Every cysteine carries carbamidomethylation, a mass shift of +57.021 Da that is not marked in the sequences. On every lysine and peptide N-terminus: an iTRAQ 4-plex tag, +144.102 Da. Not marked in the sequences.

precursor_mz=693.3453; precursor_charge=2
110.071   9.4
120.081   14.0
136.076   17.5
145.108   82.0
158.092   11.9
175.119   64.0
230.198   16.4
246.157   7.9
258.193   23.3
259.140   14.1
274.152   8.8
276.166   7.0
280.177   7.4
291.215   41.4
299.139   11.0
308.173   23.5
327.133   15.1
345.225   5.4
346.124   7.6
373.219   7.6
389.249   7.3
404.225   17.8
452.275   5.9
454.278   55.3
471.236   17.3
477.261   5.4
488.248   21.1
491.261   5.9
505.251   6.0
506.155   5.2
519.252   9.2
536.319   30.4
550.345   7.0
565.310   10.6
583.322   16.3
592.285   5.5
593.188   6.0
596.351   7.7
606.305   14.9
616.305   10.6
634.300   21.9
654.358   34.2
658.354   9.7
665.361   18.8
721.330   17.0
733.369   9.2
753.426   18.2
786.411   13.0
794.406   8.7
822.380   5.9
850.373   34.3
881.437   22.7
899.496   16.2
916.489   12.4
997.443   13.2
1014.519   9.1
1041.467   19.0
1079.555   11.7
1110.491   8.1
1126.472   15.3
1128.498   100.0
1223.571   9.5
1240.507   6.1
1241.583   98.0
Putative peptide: LSCSEEFLTR
Probability correct: 0.99
Alternative assignments: none
Mods: only the fixed ones
Chemical formula: C56[13C]3H96N15[15N]O20S
Theoretical neutral mass: 1384.6779 Da
Error: -1.3 ppm
Explained intensity: 46%
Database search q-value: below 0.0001
Protein: CDIP transferase, opposite strand (Cdiptos, A0A1D5RM53)
Taxon: Mus musculus
Residues the ladder does not order: none
Fragment assignments: y9 = 1128.50, whole tag = 145.11, y1 = 175.12, b6 = 850.37, y4 = 536.32, b1 = 258.19, y7 = 881.44, y8 = 1041.47, y5 = 665.36, b5 = 721.33, a1 = 230.20, y2-NH3 = 259.14, imm. F = 120.08, b7 = 997.44, y1-NH3 = 158.09, y6 = 794.41, y9-H2O = 1110.49, internal SEE = 346.12, y3 = 389.25, y2 = 276.17, b3 = 505.25, a6 = 822.38, b4 = 592.29, b2 = 345.23, a3 = 477.26, internal CSEE = 506.16

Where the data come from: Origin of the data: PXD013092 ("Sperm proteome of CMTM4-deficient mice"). Biological source: Mus musculus. Sample conditions: material: sperm; itraq mix: Cmtm4 knockout and wild type. The peptides come from proteins digested with trypsin. Note that the instrument was Q Exactive.